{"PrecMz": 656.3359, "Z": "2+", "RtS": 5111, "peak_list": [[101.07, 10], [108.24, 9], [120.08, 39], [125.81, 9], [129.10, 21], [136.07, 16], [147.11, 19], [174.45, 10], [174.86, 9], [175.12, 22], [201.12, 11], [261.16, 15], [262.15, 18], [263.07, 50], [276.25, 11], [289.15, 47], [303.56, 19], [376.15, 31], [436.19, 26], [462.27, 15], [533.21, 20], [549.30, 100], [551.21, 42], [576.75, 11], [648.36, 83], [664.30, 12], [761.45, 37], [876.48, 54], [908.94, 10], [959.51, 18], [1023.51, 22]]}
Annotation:
175.12 y1 +R
262.15 y2 +S
462.27 y4 +SL
549.30 y5 +S
648.36 y6 +V
761.45 y7 +L
876.48 y8 +D
1023.51 y9 +M(ox)
289.15 b2 +(fo)-FI
436.19 b3 +M(ox)
551.21 b4 +D
664.30 b5 +L
959.51 y9-CH4SO
533.21 b4-H2O
261.16 a2
201.12 internal-SL
263.07 internal-M(ox)D
376.15 internal-IM(ox)D
120.08 immonium F
Call: (fo)-FIM(ox)DLVSSLSR [90%]
Modifications: formylation on the N-terminus and oxidation on M3 | Chemical formula: C57H94N14O19S | Calculated mass: 1310.6540 Da | Precursor error: +2.4 ppm | Matched intensity: 81% | Backbone bonds with an ion: 8 of 10 | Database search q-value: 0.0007 | Source protein: Neprilysin (MME, E1BPL8) | Taxon: Bos taurus | Observed mass: 1310.657 Da | Residues whose order the peaks leave open: F1-I2, S8-L9

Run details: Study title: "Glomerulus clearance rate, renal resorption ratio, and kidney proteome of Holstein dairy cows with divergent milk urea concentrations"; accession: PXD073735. The sample under study is from Bos taurus. The sample: strain: German Holstein; material: kidney cortex and medulla; medium: total mixed ration, 15% crude protein. Digestion of the proteins employed trypsin. What were the spectra measured on? Q Exactive HF.